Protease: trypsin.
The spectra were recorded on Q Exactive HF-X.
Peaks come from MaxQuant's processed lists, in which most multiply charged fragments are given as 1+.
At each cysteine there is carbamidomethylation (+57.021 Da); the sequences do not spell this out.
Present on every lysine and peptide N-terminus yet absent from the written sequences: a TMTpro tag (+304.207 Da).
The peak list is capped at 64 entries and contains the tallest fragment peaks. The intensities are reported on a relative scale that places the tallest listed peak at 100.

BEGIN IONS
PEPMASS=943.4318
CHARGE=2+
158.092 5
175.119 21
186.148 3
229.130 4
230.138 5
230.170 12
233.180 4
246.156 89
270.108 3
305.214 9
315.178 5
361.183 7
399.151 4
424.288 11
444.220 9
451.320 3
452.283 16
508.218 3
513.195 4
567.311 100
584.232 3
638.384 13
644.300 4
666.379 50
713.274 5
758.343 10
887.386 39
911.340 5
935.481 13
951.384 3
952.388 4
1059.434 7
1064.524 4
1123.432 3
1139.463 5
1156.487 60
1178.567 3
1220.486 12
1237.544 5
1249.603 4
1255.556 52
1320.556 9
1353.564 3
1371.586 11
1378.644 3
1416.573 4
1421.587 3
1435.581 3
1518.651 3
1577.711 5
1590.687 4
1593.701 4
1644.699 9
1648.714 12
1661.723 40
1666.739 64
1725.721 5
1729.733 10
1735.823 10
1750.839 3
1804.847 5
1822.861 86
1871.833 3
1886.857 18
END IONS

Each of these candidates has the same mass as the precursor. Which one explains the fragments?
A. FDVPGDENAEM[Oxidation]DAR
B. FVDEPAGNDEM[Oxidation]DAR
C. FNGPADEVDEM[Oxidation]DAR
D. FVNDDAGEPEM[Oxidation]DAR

A. Number of matched b and y ions: 15 for A, 9 for B, 8 for C and 7 for D.

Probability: 0.99
Peak identities:
mz,ion
158.092,y1-17
175.119,y1
229.130,y2-17
246.156,y2
270.108,int(PGD)
305.214,cleaved tag
361.183,y3
399.151,int(PGDE)
424.288,a1
444.220,y4-64
452.283,b1
508.218,y4
513.195,int(PGDEN)
567.311,b2
584.232,int(PGDENA)
638.384,a3
644.300,y6-64
666.379,b3
758.343,y7-64
887.386,y8-64
935.481,b6
951.384,y8
1059.434,y10-64
1064.524,b7
1123.432,y10
1156.487,y11-64
1178.567,b8
1220.486,y11
1249.603,b9
1255.556,y12-64
1378.644,b10
1416.573,y13-18